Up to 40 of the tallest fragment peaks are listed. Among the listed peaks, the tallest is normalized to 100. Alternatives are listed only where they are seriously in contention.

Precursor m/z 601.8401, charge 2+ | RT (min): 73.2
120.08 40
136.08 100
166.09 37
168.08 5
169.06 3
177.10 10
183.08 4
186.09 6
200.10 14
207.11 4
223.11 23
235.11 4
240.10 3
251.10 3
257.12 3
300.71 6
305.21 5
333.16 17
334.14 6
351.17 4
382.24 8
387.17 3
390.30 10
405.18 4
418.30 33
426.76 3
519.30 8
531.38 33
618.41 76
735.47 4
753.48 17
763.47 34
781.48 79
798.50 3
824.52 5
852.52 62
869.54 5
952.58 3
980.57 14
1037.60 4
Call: [+304.2071]-IISYAQGF
Confidence in the match: 99%
Elemental formula: C51[13C]7H88N10[15N]2O15
Mass error: -0.9 ppm
Matched intensity: 91%
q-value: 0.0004
Source protein: 6-phosphogluconate dehydrogenase, decarboxylating (Pgd, Q9DCD0)
Residues: 332-339
Organism: Mus musculus
Peptide ends: one end was not made by the enzyme
Order not fixed by the main ion series: none
Fragment matches:
F immonium	120.08
Y immonium	136.08
y_1	166.09
internal-QG	186.09
internal-AQ	200.10
internal-YA-CO	207.11
y_2	223.11
internal-YA	235.11
internal-SY	251.10
internal-AQG	257.12
intact tag	305.21
y_3-H2O	333.16
y_3-NH3	334.14
y_3	351.17
a_1	390.30
y_4-NH3	405.18
b_1	418.30
b_2	531.38
b_3	618.41
a_4	753.48
b_4-H2O	763.47
b_4	781.48
a_5	824.52
b_5	852.52
a_6	952.58
b_6	980.57
b_7	1037.60

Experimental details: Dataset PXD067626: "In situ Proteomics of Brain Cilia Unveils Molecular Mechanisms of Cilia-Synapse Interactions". The specimen is from Mus musculus. The sample: extract: streptavidin-enriched biotinylated proteins; fraction: fraction 7. Proteins were digested with trypsin. Fragmented using HCD.